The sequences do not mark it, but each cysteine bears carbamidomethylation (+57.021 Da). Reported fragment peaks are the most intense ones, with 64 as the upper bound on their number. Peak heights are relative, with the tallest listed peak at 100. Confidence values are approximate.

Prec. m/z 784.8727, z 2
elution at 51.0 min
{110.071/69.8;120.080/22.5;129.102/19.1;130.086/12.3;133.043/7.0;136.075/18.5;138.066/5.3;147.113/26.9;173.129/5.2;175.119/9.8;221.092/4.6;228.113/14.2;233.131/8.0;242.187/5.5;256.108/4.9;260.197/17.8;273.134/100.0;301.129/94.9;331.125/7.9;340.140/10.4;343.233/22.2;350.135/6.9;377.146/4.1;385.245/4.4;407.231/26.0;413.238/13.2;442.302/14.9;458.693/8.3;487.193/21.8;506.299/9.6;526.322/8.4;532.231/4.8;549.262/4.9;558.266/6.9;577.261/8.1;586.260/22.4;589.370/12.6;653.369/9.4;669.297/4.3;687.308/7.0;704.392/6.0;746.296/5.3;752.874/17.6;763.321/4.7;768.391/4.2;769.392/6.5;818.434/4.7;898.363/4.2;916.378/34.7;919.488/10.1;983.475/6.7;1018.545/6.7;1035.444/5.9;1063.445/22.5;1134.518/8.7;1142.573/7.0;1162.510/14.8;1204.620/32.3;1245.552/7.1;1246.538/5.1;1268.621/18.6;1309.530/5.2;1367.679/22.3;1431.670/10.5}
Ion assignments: 147.11 [y1] | 260.20 [y2] | 407.23 [y3] | 506.30 [y4] | 653.37 [y5] | 768.39 [y6] | 1268.62 [y11] | 1431.67 [y12] | 301.13 [b2] | 487.19 [b4] | 586.26 [b5] | 687.31 [b6] | 916.38 [b8] | 458.69 [b8(2+)] | 1063.45 [b9] | 532.23 [b9(2+)] | 1162.51 [b10] | 129.10 [y1-H2O] | 130.09 [y1-NH3] | 242.19 [y2-H2O] | 343.23 [y3-CH4SO] | 442.30 [y4-CH4SO] | 589.37 [y5-CH4SO] | 704.39 [y6-CH4SO] | 818.43 [y7-CH4SO] | 919.49 [y8-CH4SO] | 1204.62 [y11-CH4SO] | 1367.68 [y12-CH4SO] | 340.14 [b3-H2O] | 669.30 [b6-H2O] | 898.36 [b8-H2O] | 1245.55 [b11-CH4SO] | 273.13 [a2] | 558.27 [a5] | 1134.52 [a10] | 752.87 [p-CH4SO(2+)] | 221.09 [int. YG] | 331.13 [int. TND] | 350.14 [int. YGE] | 377.15 [int. NDF] | 110.07 [H immonium] | 120.08 [F immonium] | 136.08 [Y immonium]
Best candidate: HYGEVTNDFVM(+15.99)LK - firm
Molecular formula: C70H105N17O22S | Intensity explained: 85% | Cleavages seen: 11 of 12 | Protein match: Large ribosomal subunit protein uL3 (RPL3, P39023) | Protein's organism: Homo sapiens | Precursor neutral mass: 1567.731 Da | Stretches of unproven order: G3-E4

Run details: Biological source: Homo sapiens. Conditions of this sample: clinical group: histologically normal; time: adult; material: B cells; extract: basic reversed-phase peptide fractionation; method: basic reversed-phase fractionation, LTQ Orbitrap Elite; fraction: 11. Note that fragmentation was by HCD.